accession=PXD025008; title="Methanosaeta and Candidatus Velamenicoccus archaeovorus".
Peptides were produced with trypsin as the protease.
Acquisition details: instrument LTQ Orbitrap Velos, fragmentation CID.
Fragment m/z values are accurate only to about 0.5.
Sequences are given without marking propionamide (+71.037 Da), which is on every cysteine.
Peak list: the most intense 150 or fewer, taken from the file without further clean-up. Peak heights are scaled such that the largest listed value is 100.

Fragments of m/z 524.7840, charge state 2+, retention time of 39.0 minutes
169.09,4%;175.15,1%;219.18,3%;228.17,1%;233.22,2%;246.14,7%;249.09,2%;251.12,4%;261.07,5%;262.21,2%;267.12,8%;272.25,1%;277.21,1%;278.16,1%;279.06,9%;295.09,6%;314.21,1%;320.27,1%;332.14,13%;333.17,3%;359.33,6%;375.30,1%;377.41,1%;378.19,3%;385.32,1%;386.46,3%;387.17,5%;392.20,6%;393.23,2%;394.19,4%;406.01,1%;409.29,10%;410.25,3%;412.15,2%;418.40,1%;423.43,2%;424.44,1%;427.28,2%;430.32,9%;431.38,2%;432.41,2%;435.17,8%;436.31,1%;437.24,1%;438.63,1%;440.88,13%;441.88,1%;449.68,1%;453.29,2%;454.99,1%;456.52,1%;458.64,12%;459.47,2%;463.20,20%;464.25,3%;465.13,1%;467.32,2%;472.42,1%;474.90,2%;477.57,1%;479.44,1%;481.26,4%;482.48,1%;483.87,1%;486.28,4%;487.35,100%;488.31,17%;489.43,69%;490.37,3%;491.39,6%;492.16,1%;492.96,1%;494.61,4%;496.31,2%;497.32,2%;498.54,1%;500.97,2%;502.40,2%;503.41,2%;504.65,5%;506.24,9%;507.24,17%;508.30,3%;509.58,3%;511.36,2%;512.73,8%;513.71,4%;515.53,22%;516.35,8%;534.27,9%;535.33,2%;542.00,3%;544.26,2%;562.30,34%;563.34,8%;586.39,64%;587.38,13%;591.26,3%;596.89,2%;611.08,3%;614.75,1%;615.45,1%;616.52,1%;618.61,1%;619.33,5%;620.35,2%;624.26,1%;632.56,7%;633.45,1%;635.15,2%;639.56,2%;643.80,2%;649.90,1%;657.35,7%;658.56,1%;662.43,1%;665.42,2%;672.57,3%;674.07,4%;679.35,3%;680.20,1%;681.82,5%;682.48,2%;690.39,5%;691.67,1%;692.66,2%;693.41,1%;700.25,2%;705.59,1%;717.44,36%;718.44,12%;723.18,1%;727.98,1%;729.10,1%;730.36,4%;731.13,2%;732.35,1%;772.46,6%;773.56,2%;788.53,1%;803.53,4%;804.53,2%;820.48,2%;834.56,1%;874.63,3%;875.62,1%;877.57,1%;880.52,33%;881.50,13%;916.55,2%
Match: APYMVGALAR (near certain, 99%)
Molecular formula: C47H77N13O12S | Calculated monoisotopic mass: 1047.5535 Da | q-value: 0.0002 | Measured neutral mass: 1047.553 Da
Interpreted peaks:
169.09	b2
246.14	y2
332.14	b3
430.32	y4
431.38	y4 M+1
435.17	a4
440.88	y8++
463.20	b4
464.25	b4 M+1
487.35	y5
488.31	y5 M+1
489.43	y9++
534.27	a5
544.26	b5-H2O
562.30	b5
563.34	b5 M+1
586.39	y6
587.38	y6 M+1
619.33	b6
620.35	b6 M+1
690.39	b7
717.44	y7
718.44	y7 M+1
803.53	b8
804.53	b8 M+1
880.52	y8
881.50	y8 M+1